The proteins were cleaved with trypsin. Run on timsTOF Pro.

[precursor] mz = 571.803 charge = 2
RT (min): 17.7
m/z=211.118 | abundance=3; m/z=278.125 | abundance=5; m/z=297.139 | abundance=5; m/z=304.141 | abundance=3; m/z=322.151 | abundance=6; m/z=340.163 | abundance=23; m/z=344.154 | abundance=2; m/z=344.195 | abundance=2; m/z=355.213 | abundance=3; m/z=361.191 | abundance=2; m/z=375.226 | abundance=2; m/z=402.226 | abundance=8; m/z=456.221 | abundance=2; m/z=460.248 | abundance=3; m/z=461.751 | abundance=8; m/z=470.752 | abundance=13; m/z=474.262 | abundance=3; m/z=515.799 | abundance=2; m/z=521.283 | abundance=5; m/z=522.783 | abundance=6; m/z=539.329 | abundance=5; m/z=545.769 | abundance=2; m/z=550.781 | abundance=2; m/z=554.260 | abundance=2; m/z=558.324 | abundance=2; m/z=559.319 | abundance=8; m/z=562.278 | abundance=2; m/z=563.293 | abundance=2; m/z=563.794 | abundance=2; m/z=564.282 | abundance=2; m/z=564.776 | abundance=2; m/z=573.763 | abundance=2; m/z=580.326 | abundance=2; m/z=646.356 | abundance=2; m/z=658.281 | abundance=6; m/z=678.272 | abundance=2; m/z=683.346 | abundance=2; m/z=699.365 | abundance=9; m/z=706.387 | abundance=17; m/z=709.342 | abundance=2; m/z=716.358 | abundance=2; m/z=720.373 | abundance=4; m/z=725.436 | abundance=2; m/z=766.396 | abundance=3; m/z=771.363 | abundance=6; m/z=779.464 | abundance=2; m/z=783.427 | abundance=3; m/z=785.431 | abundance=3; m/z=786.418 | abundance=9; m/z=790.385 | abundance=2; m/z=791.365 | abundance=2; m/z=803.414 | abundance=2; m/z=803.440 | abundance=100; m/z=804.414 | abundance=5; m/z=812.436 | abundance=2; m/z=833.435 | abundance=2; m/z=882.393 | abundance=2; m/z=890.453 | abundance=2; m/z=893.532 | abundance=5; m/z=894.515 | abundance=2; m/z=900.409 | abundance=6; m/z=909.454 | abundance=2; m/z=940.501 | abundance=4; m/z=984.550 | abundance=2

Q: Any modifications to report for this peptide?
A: No, nothing to report.

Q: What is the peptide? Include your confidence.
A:
1) TTHPFVVADR (very strong)

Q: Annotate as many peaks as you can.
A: b3-H2O 322.151, b3 340.163, y3-NH3 344.154, int PFV 344.195, y7(2+) 402.226, y4 460.248, y8-H2O(2+) 461.751, y8(2+) 470.752, y9(2+) 521.283, y5 559.319, precursor-NH3(2+) 563.293, b6 683.346, y6 706.387, y7-H2O 785.431, y7-NH3 786.418, y7 803.440, y8 940.501

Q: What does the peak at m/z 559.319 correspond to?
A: That peak, m/z 559.319, is y5: the last 5 residues (VVADR), charge 1+.